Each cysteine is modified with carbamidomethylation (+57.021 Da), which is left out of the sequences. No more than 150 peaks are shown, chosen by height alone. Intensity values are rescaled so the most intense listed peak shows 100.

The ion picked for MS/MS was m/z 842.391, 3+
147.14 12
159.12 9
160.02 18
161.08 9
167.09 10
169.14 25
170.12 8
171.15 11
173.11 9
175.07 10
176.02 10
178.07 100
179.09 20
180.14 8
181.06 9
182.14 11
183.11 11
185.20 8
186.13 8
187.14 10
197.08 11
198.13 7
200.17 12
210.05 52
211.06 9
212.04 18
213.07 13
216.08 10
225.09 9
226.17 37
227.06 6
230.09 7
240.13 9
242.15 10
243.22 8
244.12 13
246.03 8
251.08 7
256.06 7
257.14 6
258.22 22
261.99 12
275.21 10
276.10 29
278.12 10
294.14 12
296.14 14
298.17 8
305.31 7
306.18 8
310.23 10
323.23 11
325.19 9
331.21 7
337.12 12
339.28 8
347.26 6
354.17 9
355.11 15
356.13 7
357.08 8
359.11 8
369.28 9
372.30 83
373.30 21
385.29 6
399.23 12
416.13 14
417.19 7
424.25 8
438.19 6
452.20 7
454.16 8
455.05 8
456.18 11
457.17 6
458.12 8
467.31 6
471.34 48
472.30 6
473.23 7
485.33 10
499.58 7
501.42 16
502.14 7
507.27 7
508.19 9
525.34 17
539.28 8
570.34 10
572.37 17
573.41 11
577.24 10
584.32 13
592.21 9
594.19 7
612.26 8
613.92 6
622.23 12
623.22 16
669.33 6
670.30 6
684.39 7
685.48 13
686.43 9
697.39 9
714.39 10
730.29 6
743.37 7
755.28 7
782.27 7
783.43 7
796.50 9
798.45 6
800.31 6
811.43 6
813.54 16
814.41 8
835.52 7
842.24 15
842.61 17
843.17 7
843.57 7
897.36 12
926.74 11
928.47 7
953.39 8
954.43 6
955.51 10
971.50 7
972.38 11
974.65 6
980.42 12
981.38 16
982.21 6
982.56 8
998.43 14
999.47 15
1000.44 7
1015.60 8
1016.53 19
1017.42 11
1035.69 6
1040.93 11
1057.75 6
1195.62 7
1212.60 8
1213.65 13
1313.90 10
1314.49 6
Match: QGHSDN(deam)CDTPVGSENLQLSLPQK [90%]; alternatively Q(deam)GHSDNCDTPVGSENLQLSLPQK [5%]
The doubt is over which residue is modified.
Mods: deamidation on N6 | Monoisotopic mass: 2524.1500 Da | Cleavages seen: 13 of 22 | Observed mass: 2524.151 Da | Stretches of unproven order: Q1-H3, S4-D5, N6-C7, D8-V11, G12-E14
Fragment assignments (best match):
m/z 372.30: y3
m/z 169.14: b2-NH3
m/z 258.22: y2-NH3
m/z 373.30: y3 M+1
m/z 525.34: b5
m/z 572.37: y5
m/z 623.22: b6-NH3
m/z 813.54: y7
m/z 998.43: b9-H2O
m/z 685.48: y6
m/z 147.14: y1
m/z 897.36: b8-H2O
m/z 323.23: b3
m/z 926.74: y8
m/z 275.21: y2
m/z 485.33: y4
m/z 796.50: y7-NH3
m/z 814.41: y7 M+1
m/z 1212.60: b11
m/z 306.18: b3-NH3
m/z 612.26: a6
m/z 782.27: b7-H2O
m/z 743.37: b14++
m/z 507.27: b5-H2O
m/z 800.31: b7

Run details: The digesting enzyme was trypsin. Fragmentation mode: HCD. Expect fragment mass errors of up to 0.5 m/z.